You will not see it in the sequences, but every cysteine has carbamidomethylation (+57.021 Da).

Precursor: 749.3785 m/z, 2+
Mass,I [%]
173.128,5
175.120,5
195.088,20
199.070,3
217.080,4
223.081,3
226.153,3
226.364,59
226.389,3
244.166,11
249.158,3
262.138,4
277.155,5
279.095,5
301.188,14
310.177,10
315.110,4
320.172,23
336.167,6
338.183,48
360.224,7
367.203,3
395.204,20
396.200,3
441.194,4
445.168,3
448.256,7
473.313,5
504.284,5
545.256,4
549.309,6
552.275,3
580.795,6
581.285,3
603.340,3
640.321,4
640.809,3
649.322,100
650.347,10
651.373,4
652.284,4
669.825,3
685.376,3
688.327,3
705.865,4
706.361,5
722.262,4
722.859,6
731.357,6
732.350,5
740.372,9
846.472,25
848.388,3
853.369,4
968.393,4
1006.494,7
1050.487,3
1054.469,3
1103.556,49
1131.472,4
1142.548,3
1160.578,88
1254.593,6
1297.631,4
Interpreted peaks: 244.166 y2 +PK, 301.188 y3 +G, 448.256 y4 +F, 549.309 y5 +T, 650.347 y6 +T, 846.472 y8 +PV, 1006.494 y9 +C, 1103.556 y10 +P, 1160.578 y11 +G, 580.795 y11^2+, 1297.631 y12 +H, 649.322 y12^2+, 705.865 y13^2+ +L, 338.183 b3 +SLH, 395.204 b4 +G, 652.284 b6 +PC, 1254.593 b12, 226.153 y2-H2O, 640.321 y12-H2O^2+, 640.809 y12-NH3^2+, 320.172 b3-H2O, 173.128 a2, 740.372 prec-H2O^2+, 195.088 internal HG, 315.110 internal GPC, 706.361 y13^2+ iso1
Best candidate: SLHGPCPVTTFGPK (high)
Mods: only the fixed ones | Theoretical neutral mass: 1496.7446 Da | Mass error: -1.4 ppm | Intensity explained: 70% | Backbone bonds with an ion: 11 of 13 | From protein: NAD kinase (NADK, O95544) | Organism: Homo sapiens | Order taken from the database: P7-V8, P13-K14

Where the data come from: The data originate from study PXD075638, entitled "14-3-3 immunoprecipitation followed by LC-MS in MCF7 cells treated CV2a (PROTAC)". Species: Homo sapiens. Pan-14-3-3 antibody immunoprecipitation from 1 mg lysate on protein A/G magnetic beads, on-bead trypsin digestion, C18 desalting; nanoLC C18 50 cm, 68 min gradient, Orbitrap Exploris 480, DDA HCD positive mode. Conditions of this sample: strain: MCF7; material: cells; extract: pan-14-3-3 immunoprecipitation. The enzyme used for digestion was trypsin. The measurements used Orbitrap Exploris 480 as the mass spectrometer and HCD for fragmentation.